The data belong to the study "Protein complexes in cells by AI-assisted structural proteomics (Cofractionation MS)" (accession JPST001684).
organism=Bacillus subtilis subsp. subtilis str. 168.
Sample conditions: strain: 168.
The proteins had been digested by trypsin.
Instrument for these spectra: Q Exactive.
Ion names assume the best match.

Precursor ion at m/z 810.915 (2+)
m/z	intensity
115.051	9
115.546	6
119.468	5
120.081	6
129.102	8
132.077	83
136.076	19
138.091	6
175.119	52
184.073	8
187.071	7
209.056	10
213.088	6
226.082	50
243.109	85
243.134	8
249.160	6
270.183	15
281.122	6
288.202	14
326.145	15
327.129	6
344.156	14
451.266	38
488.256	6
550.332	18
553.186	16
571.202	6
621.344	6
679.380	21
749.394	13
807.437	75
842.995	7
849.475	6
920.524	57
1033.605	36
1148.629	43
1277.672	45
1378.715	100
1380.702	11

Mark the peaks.
| m/z | ion |
|---|---|
| 136.076 | Y immonium |
| 175.119 | y1 |
| 226.082 | b2-NH3 |
| 243.109 | b2 |
| 288.202 | y2 |
| 326.145 | b3-H2O |
| 327.129 | b3-NH3 |
| 344.156 | b3 |
| 451.266 | y3 |
| 550.332 | y4 |
| 571.202 | b5-NH3 |
| 679.380 | y5 |
| 807.437 | y6 |
| 920.524 | y7 |
| 1033.605 | y8 |
| 1148.629 | y9 |
| 1277.672 | y10 |
| 1378.715 | y11 |

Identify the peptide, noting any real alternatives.
NQTEDLLQEVYIR (99%)

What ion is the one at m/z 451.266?
m/z: 451.266 | Ion: y3 | Description: the last 3 residues (YIR), charge 1+